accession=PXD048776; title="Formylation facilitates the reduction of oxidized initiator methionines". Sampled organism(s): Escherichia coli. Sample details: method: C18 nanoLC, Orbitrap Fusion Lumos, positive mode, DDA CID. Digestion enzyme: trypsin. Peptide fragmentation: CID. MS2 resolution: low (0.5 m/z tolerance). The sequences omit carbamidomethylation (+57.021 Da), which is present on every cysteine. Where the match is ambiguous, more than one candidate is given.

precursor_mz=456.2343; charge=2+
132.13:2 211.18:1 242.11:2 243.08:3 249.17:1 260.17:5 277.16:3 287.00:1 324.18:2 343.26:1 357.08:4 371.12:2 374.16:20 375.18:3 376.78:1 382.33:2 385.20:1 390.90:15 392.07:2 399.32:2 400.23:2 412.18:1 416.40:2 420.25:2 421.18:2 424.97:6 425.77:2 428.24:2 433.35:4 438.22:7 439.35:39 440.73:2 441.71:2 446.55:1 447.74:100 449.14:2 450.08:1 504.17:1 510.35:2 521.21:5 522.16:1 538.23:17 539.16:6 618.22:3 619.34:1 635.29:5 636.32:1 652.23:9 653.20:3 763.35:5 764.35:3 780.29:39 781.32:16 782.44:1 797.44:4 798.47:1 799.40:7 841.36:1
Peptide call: YLNFNQL
ID confidence: 0.98
Mods: none
Molecular formula: C43H62N10O12
Calculated monoisotopic mass: 910.4549 Da
Source protein: Aconitate hydratase B (acnB, P36683)
Position in protein: 843-849
Organism: Escherichia coli
Specificity: one end was not made by the enzyme
Order taken from the database: Y1-L2, N3-F4
Fragment matches:
132.13 2 y1
211.18 1 none
242.11 2 y2-H2O
243.08 3 y2-NH3
249.17 1 none
260.17 5 y2
277.16 3 b2
287.00 1 none
324.18 2 none
343.26 1 none
357.08 4 y3-NH3
371.12 2 none
374.16 20 y3 or b3-NH3
375.18 3 none
376.78 1 none
382.33 2 none
385.20 1 none
390.90 15 none
392.07 2 none
399.32 2 none
400.23 2 none
412.18 1 none
416.40 2 none
420.25 2 none
421.18 2 none
424.97 6 none
425.77 2 none
428.24 2 none
433.35 4 none
438.22 7 none
439.35 39 none
440.73 2 none
441.71 2 none
446.55 1 none
447.74 100 none
449.14 2 none
450.08 1 none
504.17 1 none
510.35 2 none
521.21 5 none
522.16 1 none
538.23 17 b4
539.16 6 b4 isotope
618.22 3 y5-NH3
619.34 1 y5-NH3 isotope
635.29 5 none
636.32 1 none
652.23 9 b5
653.20 3 b5 isotope
763.35 5 b6-NH3
764.35 3 none
780.29 39 b6
781.32 16 b6 isotope
782.44 1 none
797.44 4 none
798.47 1 none
799.40 7 none
841.36 1 none